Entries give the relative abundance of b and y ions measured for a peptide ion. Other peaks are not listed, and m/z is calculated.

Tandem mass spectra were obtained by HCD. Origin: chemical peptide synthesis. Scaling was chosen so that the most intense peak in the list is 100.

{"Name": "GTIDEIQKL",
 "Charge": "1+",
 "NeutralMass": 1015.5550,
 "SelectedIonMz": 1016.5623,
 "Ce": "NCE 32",
 "productMz": [159.076, 260.197, 272.160, 387.187, 388.255, 501.340, 516.230, 629.314, 630.382, 745.409, 757.373, 858.493],
 "ab": [9, 58, 9, 39, 43, 28, 100, 40, 29, 17, 11, 12],
 "ann": ["b(2)", "y(2)", "b(3)", "b(4)", "y(3)", "y(4)", "b(5)", "b(6)", "y(5)", "y(6)", "b(7)", "y(7)"]}

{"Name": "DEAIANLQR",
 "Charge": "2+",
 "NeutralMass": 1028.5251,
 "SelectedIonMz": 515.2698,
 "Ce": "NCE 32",
 "productMz": [175.119, 245.077, 303.178, 316.114, 416.262, 429.198, 530.305, 601.342, 714.426, 785.463],
 "ab": [8, 72, 5, 51, 5, 3, 22, 100, 39, 46],
 "ann": ["y(1)", "b(2)", "y(2)", "b(3)", "y(3)", "b(4)", "y(4)", "y(5)", "y(6)", "y(7)"]}

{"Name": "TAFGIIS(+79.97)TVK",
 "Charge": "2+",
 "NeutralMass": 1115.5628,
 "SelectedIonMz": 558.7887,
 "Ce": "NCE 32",
 "productMz": [147.113, 173.092, 320.160, 347.229, 370.701, 377.182, 472.746, 514.227, 627.311, 740.395, 797.417, 944.485],
 "ab": [42, 100, 9, 9, 6, 10, 13, 13, 12, 13, 73, 43],
 "ann": ["y(1)", "b(2)", "b(3)", "y(3)", "y(6)++", "b(4)", "y(8)++", "y(4)", "y(5)", "y(6)", "y(7)", "y(8)"]}

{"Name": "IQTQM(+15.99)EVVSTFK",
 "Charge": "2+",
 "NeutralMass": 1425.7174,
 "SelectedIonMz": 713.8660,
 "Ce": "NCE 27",
 "productMz": [147.113, 242.150, 294.181, 343.198, 395.229, 471.256, 478.742, 482.261, 542.771, 581.329, 593.295, 618.292, 657.324, 680.398, 747.334, 809.440, 846.403, 945.471, 956.476, 1084.534, 1185.582, 1313.641],
 "ab": [6, 69, 10, 12, 8, 3, 2, 34, 5, 21, 22, 2, 16, 9, 2, 15, 3, 3, 27, 21, 100, 2],
 "ann": ["y(1)", "b(2)", "y(2)", "b(3)", "y(3)", "b(4)", "y(8)++", "y(4)", "y(9)++", "y(5)", "y(10)++", "b(5)", "y(11)++", "y(6)", "b(6)", "y(7)", "b(7)", "b(8)", "y(8)", "y(9)", "y(10)", "y(11)"]}

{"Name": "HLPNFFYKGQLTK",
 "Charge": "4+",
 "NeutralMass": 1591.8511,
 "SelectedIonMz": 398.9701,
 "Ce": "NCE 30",
 "productMz": [147.113, 248.160, 251.150, 337.713, 348.203, 361.245, 419.245, 462.246, 489.303, 492.779, 546.325, 566.313, 609.314, 674.420, 837.483],
 "ab": [16, 16, 100, 13, 3, 7, 40, 33, 2, 20, 57, 2, 11, 31, 8],
 "ann": ["y(1)", "y(2)", "b(2)", "y(6)++", "b(3)", "y(3)", "y(7)++", "b(4)", "y(4)", "y(8)++", "y(5)", "y(9)++", "b(5)", "y(6)", "y(7)"]}

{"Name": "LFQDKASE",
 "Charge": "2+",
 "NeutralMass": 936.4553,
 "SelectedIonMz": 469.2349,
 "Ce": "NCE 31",
 "productMz": [148.060, 235.092, 261.160, 306.130, 339.159, 389.218, 412.693, 434.225, 549.251, 677.310, 703.377, 824.378],
 "ab": [31, 19, 34, 4, 4, 4, 14, 33, 72, 100, 4, 55],
 "ann": ["y(1)", "y(2)", "b(2)", "y(3)", "y(6)++", "b(3)", "y(7)++", "y(4)", "y(5)", "y(6)", "b(6)", "y(7)"]}

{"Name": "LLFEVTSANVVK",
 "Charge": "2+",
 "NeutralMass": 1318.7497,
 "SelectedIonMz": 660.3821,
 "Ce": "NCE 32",
 "productMz": [147.113, 227.175, 246.181, 345.250, 374.244, 459.293, 503.286, 530.330, 547.298, 617.362, 718.409, 817.478, 946.520, 1093.589, 1206.673],
 "ab": [10, 84, 12, 5, 13, 14, 10, 15, 4, 33, 100, 96, 63, 96, 9],
 "ann": ["y(1)", "b(2)", "y(2)", "y(3)", "b(3)", "y(4)", "b(4)", "y(5)", "y(10)++", "y(6)", "y(7)", "y(8)", "y(9)", "y(10)", "y(11)"]}

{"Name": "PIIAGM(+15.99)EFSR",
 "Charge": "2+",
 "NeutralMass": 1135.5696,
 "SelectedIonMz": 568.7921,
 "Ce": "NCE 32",
 "productMz": [175.119, 211.144, 262.151, 324.228, 395.265, 407.182, 409.219, 463.724, 520.266, 538.262, 685.297, 742.319, 813.356, 926.440, 1039.524],
 "ab": [6, 100, 2, 22, 6, 1, 5, 4, 1, 3, 3, 30, 54, 70, 10],
 "ann": ["y(1)", "b(2)", "y(2)", "b(3)", "b(4)", "y(7)++", "y(3)", "y(8)++", "y(9)++", "y(4)", "y(5)", "y(6)", "y(7)", "y(8)", "y(9)"]}

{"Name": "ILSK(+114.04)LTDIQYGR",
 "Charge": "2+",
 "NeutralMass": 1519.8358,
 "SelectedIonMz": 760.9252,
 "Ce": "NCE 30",
 "productMz": [175.119, 227.175, 232.140, 314.207, 395.204, 443.256, 523.262, 556.345, 604.325, 636.346, 647.841, 669.429, 704.383, 751.373, 770.477, 852.421, 885.504, 965.505, 1207.643, 1294.675],
 "ab": [6, 22, 15, 5, 18, 19, 20, 12, 22, 36, 53, 15, 17, 34, 5, 97, 4, 100, 16, 37],
 "ann": ["y(1)", "b(2)", "y(2)", "b(3)", "y(3)", "b(7)++", "y(4)", "b(4)", "y(9)++", "y(5)", "y(10)++", "b(5)", "y(11)++", "y(6)", "b(6)", "y(7)", "b(7)", "y(8)", "y(9)", "y(10)"]}